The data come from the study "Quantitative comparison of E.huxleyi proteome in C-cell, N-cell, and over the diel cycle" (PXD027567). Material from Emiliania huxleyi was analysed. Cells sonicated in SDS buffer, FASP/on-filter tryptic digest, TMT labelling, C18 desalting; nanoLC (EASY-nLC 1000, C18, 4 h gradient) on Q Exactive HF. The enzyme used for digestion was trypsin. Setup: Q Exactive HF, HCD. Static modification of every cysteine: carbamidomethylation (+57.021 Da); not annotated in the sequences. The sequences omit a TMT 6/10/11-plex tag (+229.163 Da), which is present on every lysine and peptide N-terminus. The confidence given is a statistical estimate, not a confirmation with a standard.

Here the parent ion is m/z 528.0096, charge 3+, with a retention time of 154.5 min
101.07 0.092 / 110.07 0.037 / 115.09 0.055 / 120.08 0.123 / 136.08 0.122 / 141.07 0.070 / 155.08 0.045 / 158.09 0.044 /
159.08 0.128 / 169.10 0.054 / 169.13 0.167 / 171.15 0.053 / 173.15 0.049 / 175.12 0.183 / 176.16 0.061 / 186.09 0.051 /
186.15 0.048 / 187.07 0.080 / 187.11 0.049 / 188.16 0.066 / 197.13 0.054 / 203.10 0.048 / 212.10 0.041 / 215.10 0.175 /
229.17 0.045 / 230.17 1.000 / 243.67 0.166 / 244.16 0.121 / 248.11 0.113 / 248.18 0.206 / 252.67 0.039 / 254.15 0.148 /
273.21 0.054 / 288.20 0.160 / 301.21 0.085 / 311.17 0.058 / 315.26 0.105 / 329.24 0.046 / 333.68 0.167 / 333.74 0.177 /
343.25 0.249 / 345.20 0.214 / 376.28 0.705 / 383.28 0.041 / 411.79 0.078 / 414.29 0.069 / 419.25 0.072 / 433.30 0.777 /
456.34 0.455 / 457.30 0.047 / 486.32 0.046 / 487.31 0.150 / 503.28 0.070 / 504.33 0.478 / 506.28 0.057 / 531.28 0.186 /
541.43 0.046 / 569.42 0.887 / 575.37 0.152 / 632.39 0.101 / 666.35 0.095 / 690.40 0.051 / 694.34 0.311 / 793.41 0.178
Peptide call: ILIPVGGAGAQK
Conf.: 99%
Other possibilities: n/a
Calculated mass: 1581.0020 Da
Error: +3.2 ppm
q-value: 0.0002
Neutral mass: 1581.007 Da
Residues the ladder does not order: P4-A8
Peak assignments: imm(Q) (101.07), int GGA (186.09), intact tag (230.17), y_2-NH3(2+) (244.16), y_2(2+) (252.67), int PVG (254.15), int PVGG (311.17), a_1 (315.26), b_1 (343.25), y_1 (376.28), b_2 (456.34), y_2-H2O (486.32), y_2-NH3 (487.31), y_2 (504.33), a_3 (541.43), b_3 (569.42), y_3 (575.37), y_4 (632.39)